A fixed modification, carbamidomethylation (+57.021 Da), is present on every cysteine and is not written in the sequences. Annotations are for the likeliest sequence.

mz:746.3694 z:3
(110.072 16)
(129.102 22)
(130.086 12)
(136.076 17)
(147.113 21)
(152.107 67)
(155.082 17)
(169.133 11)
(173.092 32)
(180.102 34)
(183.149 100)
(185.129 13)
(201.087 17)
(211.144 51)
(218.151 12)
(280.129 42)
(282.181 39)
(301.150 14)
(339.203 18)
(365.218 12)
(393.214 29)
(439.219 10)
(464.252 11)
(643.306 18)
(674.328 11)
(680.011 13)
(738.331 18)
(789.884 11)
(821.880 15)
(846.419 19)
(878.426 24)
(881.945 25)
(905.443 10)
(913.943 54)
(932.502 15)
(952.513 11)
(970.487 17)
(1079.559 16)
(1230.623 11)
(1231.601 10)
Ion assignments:
m/z 110.072: immonium H
m/z 129.102: y1-H2O
m/z 130.086: y1-NH3
m/z 147.113: y1
m/z 173.092: a2
m/z 201.087: b2
m/z 218.151: y2
m/z 280.129: b3-H2O
m/z 282.181: int. APL
m/z 393.214: b4-H2O
m/z 464.252: b5-H2O
m/z 643.306: y10++
m/z 674.328: y6-CH4SO
m/z 738.331: y6
m/z 789.884: y13-CH4SO++
m/z 821.880: y13++
m/z 878.426: y14++
m/z 881.945: y15-CH4SO++
m/z 913.943: y15++
m/z 970.487: y16++
Likeliest peptide: EAPLAIELDHDK(cr)VM(ox)NMQAK, probability 60%; alternatively EAPLAIELDHDK(cr)VMNM(ox)QAK, probability 35%
The peaks do not settle the modification site.
Organism: Escherichia coli
Observed mass: 2236.086 Da

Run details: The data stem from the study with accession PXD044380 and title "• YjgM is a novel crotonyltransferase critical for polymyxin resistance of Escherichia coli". The sample was obtained from Escherichia coli. Conditions of this sample: material: whole-cell protein; genotype: wild type; extract: crotonyl-lysine peptide enrichment. Proteins were subjected to digestion with trypsin. Mass spectrometer: Q Exactive. Fragmentation method: HCD.